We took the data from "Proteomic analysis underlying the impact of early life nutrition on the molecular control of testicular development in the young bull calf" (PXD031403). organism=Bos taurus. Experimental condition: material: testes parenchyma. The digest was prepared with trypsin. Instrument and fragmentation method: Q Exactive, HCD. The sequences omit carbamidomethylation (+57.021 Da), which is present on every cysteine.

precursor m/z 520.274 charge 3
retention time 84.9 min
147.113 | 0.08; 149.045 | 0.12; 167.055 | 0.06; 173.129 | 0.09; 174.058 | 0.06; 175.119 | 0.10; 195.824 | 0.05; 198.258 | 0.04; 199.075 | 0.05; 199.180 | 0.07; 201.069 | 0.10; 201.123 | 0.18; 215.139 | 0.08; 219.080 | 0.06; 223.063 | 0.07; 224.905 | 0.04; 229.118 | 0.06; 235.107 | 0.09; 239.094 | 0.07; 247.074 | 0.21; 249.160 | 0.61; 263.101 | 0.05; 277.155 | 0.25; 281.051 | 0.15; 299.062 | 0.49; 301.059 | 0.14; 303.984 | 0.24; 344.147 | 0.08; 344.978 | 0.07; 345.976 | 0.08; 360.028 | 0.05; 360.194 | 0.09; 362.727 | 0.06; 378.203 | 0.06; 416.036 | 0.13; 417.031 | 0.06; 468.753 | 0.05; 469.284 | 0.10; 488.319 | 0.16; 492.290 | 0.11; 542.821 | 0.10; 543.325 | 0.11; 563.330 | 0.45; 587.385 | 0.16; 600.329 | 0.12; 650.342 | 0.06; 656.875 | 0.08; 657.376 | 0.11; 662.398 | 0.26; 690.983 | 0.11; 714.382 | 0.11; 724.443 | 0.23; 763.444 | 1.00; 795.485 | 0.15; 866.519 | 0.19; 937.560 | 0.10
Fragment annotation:
y1 +R 175.119
y4 +TVL 488.319
y5 +V 587.385
y6 +H 724.443
y6 2+ 362.727
y7 +A 795.485
y8 +A 866.519
y9 +A 937.560
y9 2+ 469.284
y10 2+ +F 542.821
y11 2+ +D 600.329
y12 2+ +L 656.875
y13 2+ +D 714.382
b2 +MD 247.074
a2 219.080
int(DLD) 344.147
y10 2+ isotope 543.325
y12 2+ isotope 657.376
Likeliest peptide: MDLDFAAAHVTVLR [0.99]
Mods: none; Chemical formula: C69H111N19O20S; Theoretical neutral mass: 1557.7973 Da; Source protein: Leucine rich repeat containing 47 (LRRC47, A0AAA9TA93); Organism: Bos taurus
Further peaks fit a co-eluting peptide: YLTVAAVFR (2+), giving b2 277.155, b3 378.203, y4 492.290, y5 563.330, y6 662.398, y7 763.444